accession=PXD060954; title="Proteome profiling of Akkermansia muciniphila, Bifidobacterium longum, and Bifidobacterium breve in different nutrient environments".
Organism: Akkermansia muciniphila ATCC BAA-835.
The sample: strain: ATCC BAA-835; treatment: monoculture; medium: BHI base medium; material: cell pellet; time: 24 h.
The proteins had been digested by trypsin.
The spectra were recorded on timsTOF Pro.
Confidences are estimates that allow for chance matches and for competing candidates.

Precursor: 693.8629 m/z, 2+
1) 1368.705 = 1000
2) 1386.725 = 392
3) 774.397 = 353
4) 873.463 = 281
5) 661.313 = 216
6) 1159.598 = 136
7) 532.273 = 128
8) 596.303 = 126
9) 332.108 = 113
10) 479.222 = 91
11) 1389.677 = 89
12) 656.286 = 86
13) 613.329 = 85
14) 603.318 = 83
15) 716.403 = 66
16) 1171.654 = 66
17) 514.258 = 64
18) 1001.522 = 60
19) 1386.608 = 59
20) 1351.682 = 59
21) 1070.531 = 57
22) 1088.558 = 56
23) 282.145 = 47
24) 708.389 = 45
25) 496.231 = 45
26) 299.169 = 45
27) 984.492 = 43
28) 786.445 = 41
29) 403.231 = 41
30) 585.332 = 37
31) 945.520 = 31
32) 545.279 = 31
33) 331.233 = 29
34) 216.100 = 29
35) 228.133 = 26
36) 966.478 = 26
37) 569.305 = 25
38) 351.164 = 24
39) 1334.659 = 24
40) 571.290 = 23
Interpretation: QVASQVLEEVER
Confidence: 99%
Alternatives: n/a
Modifications: none
Calculated mass: 1385.7151 Da
Cleavages seen: 8 of 11
Source protein: Bifunctional protein FolD (folD, B2UM17)
Protein positions: 8-19
Species: Akkermansia muciniphila
Measured neutral mass: 1385.711 Da
Stretches of unproven order: Q1-V2, V10-R12
Ions assigned: 228.133 b2, 282.145 b3-NH3, 299.169 b3, 403.231 y3, 514.258 b5, 532.273 y4, 571.290 y10-H2O^2, 585.332 a6, 596.303 b6-NH3, 613.329 b6, 661.313 y5, 774.397 y6, 873.463 y7, 966.478 b9-H2O, 984.492 b9, 1001.522 y8, 1070.531 y9-H2O, 1088.558 y9, 1159.598 y10, 1386.725 precursor